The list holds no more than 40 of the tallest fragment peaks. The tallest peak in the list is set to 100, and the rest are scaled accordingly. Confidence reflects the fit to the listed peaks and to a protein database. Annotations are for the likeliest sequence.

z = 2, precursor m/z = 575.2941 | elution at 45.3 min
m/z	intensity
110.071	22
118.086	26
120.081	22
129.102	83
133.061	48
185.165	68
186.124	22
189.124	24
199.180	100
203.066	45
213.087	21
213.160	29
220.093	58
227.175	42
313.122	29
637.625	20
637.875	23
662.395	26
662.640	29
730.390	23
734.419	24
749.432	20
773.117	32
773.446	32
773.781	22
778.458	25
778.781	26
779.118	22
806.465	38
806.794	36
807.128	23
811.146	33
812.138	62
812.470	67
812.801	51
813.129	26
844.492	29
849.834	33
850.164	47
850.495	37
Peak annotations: 133.061 [y1 +N] | 220.093 [y2 +S] | 213.087 [b2 +PD] | 730.390 [b6] | 203.066 [y2-NH3] | 120.081 [immonium F]
Likeliest peptide: PDFKELTVSN (fairly high)
PTMs: none
Formula: C51H80N12O18
Calculated monoisotopic mass: 1148.5714 Da
Precursor error: +2.0 ppm
Explained intensity: 15%
Bonds covered: 4 of 9
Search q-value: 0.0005
Species: Homo sapiens
Measured neutral mass: 1148.574 Da
Order not fixed by the main ion series: P1-D2, F3-L6, T7-V8

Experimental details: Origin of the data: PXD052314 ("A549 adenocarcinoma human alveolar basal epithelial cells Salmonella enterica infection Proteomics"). Species listed for the study: Escherichia coli and Homo sapiens. Sample details: strain: A549; material: cells. Prep note: protease digestion skipped. Fragmentation was carried out by HCD, with Orbitrap Exploris 480 as the instrument.